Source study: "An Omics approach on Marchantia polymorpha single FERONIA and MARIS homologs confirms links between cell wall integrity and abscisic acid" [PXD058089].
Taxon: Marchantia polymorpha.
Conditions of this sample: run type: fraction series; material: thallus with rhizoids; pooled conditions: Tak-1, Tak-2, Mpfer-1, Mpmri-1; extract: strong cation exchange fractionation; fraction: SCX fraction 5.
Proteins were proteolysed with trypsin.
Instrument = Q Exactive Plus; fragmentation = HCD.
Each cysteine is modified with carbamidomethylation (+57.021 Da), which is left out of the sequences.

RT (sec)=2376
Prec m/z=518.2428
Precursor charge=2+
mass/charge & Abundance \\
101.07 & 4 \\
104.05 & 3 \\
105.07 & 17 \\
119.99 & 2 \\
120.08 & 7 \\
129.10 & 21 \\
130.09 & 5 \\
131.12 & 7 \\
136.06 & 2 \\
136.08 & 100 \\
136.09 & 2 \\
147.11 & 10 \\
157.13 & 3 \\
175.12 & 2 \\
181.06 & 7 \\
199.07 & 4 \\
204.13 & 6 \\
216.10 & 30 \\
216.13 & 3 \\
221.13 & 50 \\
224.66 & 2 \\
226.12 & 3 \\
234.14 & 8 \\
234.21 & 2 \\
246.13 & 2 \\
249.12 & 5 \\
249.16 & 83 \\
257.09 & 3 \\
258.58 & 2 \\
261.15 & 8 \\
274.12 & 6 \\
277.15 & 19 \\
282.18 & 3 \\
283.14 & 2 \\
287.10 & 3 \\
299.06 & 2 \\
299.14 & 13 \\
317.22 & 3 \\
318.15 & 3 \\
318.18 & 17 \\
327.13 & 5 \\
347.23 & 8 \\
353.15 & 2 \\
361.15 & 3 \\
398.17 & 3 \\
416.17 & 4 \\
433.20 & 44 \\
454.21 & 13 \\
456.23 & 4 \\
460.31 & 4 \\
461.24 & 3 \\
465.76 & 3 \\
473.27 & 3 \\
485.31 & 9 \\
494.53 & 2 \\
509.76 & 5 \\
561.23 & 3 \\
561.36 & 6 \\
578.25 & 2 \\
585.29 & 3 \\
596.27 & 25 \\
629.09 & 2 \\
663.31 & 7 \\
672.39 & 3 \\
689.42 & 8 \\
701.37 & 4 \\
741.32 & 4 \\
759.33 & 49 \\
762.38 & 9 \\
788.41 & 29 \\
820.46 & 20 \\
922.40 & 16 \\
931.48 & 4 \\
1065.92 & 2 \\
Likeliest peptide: LYYYN(+0.98)GNK
Confidence: confident
Formula: C49H66N10O15 | Monoisotopic mass: 1034.4709 Da | Precursor mass error: +0.1 ppm | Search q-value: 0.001 | Protein: glycine--tRNA ligase (AXG93_2852s1130, A0A176WKK4) | Position in protein: 272-279
Fragment ions: y1-H2O 129.10, y1-NH3 130.09, imm. Y 136.08, y1 147.11, a2 249.16, y2 261.15, b2 277.15, int(N(+0.98)GN) 287.10, int(YY-CO) 299.14, y3 318.18, int(YY) 327.13, y4-NH3 416.17, y4 433.20, y5 596.27, y6 759.33, y7 922.40